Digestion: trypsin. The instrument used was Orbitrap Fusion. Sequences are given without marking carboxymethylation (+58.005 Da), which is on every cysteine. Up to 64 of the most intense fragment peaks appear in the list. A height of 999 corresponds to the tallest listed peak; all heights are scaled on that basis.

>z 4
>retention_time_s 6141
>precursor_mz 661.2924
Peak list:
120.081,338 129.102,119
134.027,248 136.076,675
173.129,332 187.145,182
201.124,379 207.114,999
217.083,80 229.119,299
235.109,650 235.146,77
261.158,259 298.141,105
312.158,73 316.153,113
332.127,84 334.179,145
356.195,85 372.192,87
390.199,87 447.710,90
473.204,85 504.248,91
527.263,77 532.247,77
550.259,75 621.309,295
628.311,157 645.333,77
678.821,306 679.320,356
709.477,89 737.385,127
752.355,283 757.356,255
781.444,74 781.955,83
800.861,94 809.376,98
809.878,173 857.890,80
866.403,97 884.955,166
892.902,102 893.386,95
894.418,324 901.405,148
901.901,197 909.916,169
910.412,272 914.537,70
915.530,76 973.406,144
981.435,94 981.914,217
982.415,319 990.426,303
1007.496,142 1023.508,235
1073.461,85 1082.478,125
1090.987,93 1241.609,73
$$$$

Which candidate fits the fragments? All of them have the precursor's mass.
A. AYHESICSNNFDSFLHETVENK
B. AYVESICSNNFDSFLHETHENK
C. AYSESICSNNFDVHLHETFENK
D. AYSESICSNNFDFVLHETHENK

Candidate B.

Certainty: high, 99%
Explained peaks:
mz,ion
261.158,y2
390.199,y3
527.263,y4
628.311,y5
757.356,y6
894.418,y7
447.710,y7^2+
1007.496,y8
504.248,y8^2+
1241.609,y10
621.309,y10^2+
678.821,y11^2+
752.355,y12^2+
809.376,y13^2+
866.403,y14^2+
909.916,y15^2+
990.426,y16^2+
235.109,b2
334.179,b3
550.259,b5
129.102,y1-H2O
372.192,y3-H2O
800.861,y13-NH3^2+
857.890,y14-NH3^2+
901.405,y15-NH3^2+
981.435,y16-H2O^2+
981.914,y16-NH3^2+
532.247,b5-H2O
645.333,b6-H2O
893.386,b8-H2O
207.114,a2
173.129,SI-CO internal
201.124,SI internal
217.083,ES internal
229.119,VE internal
298.141,VES-H2O internal
316.153,VES internal
120.081,F immonium
136.076,Y immonium
679.320,y11^2+ iso1
809.878,y13^2+ iso1
901.901,y15-NH3^2+ iso1
910.412,y15^2+ iso1
982.415,y16-NH3^2+ iso1